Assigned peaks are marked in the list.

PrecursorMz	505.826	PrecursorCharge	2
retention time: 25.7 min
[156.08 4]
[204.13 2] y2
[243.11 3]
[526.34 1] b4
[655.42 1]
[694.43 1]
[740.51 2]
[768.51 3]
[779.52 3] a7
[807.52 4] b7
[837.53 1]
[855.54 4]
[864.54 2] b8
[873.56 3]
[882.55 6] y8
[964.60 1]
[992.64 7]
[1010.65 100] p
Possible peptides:
#1 KQRILAPGK, probability 90%
PTMs: none | Formula: C45H83N15O11 | Share of listed intensity explained: 80% | Backbone bonds with an ion: 4 of 8 | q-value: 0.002 | Source protein: Vesicular glutamate transporter 2 (SLC17A6, Q9P2U8) | Position in protein: 5-13 | Species: Homo sapiens | Neutral mass: 1009.637 Da | Order not shown by the fragments: Q2-I4, L5-P7

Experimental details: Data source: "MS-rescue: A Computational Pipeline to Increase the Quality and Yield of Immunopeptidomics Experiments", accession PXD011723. Taxon: Homo sapiens. Experimental condition: strain: Jurkat; material: cells; health: T-cell acute lymphoblastic leukemia; treatment: lysis with sodium deoxycholate; dose: 0.25% (w/v); extract: HLA class I immunoprecipitation (W6/32); fraction: pooled odd fractions. The peptides under study were measured in the absence of a protease digestion step. Spectra from Orbitrap Fusion Lumos.